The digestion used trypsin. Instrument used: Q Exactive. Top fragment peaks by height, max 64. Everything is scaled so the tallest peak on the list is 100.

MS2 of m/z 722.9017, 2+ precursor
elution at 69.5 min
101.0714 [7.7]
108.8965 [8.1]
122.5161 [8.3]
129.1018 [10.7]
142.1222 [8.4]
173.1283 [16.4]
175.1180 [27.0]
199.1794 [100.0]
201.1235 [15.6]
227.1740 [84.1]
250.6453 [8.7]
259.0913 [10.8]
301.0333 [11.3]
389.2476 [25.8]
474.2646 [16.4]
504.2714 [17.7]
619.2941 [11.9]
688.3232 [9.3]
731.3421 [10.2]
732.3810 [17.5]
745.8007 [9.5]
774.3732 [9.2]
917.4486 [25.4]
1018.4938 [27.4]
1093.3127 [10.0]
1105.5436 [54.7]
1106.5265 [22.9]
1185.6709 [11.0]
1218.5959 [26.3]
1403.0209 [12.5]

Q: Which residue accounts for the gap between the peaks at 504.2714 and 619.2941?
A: That is a gap of 115.0227, so it matches aspartate (D) (residue mass 115.0269).

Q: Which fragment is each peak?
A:
y1	175.1180
y3	389.2476
y4	504.2714
y5	619.2941
y6	732.3810
y8	917.4486
y9	1018.4938
y10	1105.5436
b2	227.1740
a2	199.1794
LS-CO internal	173.1283
LS internal	201.1235
imm. Q	101.0714

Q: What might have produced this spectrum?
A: LLLSTGQLDDTLR
Est. probability: 99%

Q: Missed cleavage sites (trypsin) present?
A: No missed cleavages.

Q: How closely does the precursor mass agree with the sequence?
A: Taking 722.9039 as the calculated m/z, the error equals -3.1 ppm.

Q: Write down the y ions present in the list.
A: y1, y3, y4, y5, y6, y8, y9 and y10.

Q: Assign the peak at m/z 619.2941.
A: That's y5 at m/z 619.2941, in other words the last 5 residues (DDTLR), charge 1+.